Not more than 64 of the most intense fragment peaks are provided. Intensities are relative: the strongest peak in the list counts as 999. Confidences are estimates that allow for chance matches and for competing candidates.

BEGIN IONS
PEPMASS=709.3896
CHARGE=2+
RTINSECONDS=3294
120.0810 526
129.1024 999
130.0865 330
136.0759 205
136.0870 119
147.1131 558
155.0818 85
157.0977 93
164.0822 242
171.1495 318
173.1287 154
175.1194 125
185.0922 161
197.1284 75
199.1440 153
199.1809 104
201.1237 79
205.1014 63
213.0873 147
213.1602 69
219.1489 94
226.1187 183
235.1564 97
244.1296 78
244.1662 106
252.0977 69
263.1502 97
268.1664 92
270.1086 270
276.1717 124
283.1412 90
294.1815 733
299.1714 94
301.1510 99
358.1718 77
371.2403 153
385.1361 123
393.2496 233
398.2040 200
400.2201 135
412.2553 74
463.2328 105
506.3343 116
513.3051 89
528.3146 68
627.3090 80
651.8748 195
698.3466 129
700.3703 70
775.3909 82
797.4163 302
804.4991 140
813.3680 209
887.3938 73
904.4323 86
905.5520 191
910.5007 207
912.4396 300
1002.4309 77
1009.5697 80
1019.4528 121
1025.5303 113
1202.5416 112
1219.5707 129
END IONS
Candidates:
- DPGDKTGAAVIVFK, 99%
Calculated monoisotopic mass: 1416.7613 Da; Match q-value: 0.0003; Protein match: Uncharacterized protein TP-0789 domain-containing protein (TDE_2703, Q73J73); Taxon: Treponema denticola; Neutral mass: 1416.765 Da; Order not shown by the fragments: G7-A9
Fragment ions: 120.08 imm. F; 129.10 y1-H2O; 130.09 y1-NH3; 147.11 y1; 155.08 int(PG); 185.09 a2; 213.09 b2; 213.16 int(VI); 244.13 int(DK); 252.10 b3-H2O; 270.11 b3; 276.17 y2-H2O; 294.18 y2; 299.17 int(GAAV); 301.15 int(GDK); 385.14 b4; 393.25 y3; 398.20 int(PGDK); 506.33 y4; 651.87 y13^2; 804.50 y8; 813.37 b9; 905.55 y9; 912.44 b10; 1025.53 b11

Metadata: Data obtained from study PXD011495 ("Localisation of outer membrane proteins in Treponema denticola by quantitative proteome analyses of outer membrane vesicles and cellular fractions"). organism=Treponema denticola ATCC 35405. Sample details: strain: ATCC 35405. Proteins were digested with trypsin. Tandem mass spectra were obtained on Q Exactive by means of HCD fragmentation.